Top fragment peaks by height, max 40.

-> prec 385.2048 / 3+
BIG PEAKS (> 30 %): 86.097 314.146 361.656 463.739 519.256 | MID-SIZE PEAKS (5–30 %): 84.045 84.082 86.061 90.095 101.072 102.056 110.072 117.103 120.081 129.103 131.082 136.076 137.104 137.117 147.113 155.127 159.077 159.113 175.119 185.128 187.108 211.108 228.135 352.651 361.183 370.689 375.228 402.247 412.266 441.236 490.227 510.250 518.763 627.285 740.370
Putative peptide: VQSVIHEGER
How sure: 0.99
Mods: none; Elemental formula: C48H80N16O17; Monoisotopic mass: 1152.5887 Da; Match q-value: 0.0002; Taxon: Drosophila melanogaster; Observed mass: 1152.593 Da; Order not shown by the fragments: V1-Q2, S3-V4, G8-E9
Fragment matches: 175.119 y1+; 361.183 y3+; 490.227 y4+; 627.285 y5+; 314.146 y5++; 740.370 y6+; 370.689 y6++; 463.739 y8++; 228.135 b2+; 518.763 y9-H2O++; 519.256 y9-NH3++; 211.108 b2-NH3+; 159.113 int. SV-CO; 187.108 int. SV; 84.045 E-H2O immonium; 86.097 L/I immonium; 101.072 Q immonium; 102.056 E immonium; 110.072 H immonium

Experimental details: The sample originates from Drosophila melanogaster. Recorded for this sample: strain: S2R+; material: cells; silac mix: Hakai knockdown (heavy) vs lacZ control knockdown (light), forward. The digest was prepared with trypsin. How were the spectra acquired? On Q Exactive Plus, using HCD.